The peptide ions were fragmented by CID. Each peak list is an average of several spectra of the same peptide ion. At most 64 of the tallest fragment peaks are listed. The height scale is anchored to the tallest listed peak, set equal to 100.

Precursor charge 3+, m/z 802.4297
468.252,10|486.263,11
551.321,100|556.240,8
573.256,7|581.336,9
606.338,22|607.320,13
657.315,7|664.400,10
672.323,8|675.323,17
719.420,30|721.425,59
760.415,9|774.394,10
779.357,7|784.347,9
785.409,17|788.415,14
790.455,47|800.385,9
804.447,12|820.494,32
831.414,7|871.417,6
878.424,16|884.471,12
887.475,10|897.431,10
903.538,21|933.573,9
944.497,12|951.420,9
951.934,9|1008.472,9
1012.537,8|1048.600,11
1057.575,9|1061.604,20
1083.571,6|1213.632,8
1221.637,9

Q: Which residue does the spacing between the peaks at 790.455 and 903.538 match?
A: The gap comes to 113.083. The residue that fits is leucine or isoleucine (L/I), residue mass 113.084.

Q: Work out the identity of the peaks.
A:
606.338	y6
719.420	y7
790.455	y8
903.538	y9
1061.604	y11
1221.637	y12
486.263	b4
785.409	b7
884.471	b8
1012.537	b9
1083.571	b10
468.252	b4-H2O
581.336	b5-H2O

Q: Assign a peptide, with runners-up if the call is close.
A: VIWSLADVQATC(cam)GTLALSTATVK
Confidence in the match: 0.99

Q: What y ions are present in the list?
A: y6, y7, y8, y9, y11 and y12.

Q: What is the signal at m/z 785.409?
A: The identity of the m/z 785.409 peak is b7: the first 7 residues (VIWSLAD), charge 1+.

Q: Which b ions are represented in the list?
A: b4, b7, b8, b9 and b10.